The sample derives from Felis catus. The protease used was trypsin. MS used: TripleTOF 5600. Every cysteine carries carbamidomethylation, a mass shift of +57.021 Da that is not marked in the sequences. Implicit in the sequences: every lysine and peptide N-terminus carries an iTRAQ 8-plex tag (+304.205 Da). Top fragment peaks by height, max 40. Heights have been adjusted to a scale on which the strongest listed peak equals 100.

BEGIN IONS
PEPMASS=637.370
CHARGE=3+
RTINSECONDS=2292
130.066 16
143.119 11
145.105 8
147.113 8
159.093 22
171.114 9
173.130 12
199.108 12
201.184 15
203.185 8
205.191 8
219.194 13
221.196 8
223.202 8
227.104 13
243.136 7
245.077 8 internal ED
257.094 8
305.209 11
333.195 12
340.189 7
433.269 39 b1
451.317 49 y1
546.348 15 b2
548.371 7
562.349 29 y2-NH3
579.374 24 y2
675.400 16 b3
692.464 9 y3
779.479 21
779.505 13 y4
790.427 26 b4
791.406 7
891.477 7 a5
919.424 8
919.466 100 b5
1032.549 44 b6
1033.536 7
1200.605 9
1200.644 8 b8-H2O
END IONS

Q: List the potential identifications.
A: QLEDELVSLQK [99%]

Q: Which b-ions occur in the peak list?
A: b1, b2, b3, b4, b5 and b6.

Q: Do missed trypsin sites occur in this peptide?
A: No, none.

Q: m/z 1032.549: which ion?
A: m/z 1032.549: b6, the first 6 residues (QLEDEL), charge 1+.

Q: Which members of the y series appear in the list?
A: y1, y2, y3 and y4.